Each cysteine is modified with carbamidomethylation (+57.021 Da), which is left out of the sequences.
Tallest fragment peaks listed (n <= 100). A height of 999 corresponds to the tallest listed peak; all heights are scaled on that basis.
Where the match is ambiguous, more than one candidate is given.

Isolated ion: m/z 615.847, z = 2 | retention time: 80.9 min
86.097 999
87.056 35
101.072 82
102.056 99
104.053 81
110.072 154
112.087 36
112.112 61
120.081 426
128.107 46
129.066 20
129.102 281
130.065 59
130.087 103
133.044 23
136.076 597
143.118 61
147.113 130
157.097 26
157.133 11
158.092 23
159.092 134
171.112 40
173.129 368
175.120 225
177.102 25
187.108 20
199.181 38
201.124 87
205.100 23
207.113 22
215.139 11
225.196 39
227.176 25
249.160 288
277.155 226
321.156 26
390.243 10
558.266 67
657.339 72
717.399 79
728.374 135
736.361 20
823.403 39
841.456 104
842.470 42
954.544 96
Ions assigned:
m/z 175.120: y1 +R
m/z 558.266: y4 +GYY
m/z 657.339: y5 +V
m/z 728.374: y6 +A
m/z 841.456: y7 +L
m/z 954.544: y8 +L
m/z 277.155: b2 +LY
m/z 390.243: b3 +L
m/z 158.092: y1-NH3
m/z 321.156: y2-NH3
m/z 249.160: a2
m/z 129.102: VG-CO internal
m/z 143.118: AV-CO internal
m/z 157.097: VG internal
m/z 171.112: AV internal
m/z 199.181: LL-CO internal
m/z 227.176: LL internal
m/z 86.097: Imm-L/I
m/z 112.087: Imm-R-NH3
m/z 136.076: Imm-Y
Putative peptide: LYLLAVGYYR 99%
PTMs: none
Elemental formula: C61H91N13O14
Calculated mass: 1229.6808 Da
Share of listed intensity explained: 60%
Stretches of unproven order: L1-Y2, G7-Y9

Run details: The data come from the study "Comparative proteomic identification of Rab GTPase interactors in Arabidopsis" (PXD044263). The biological source of the sample is Arabidopsis thaliana. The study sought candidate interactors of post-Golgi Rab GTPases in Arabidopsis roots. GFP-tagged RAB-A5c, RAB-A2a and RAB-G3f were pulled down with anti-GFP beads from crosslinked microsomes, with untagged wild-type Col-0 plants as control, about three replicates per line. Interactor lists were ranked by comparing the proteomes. Sample details: strain: Col-0; material: roots; treatment: naphthyl acetic acid; dose: 5 µM; time: 3 days after treatment (17 days growth); medium: 0.3x Murashige and Skoog, 1% sucrose, liquid; extract: anti-GFP co-immunoprecipitation of crosslinked microsomes. The protease used was trypsin. Tandem mass spectra were obtained on Q Exactive.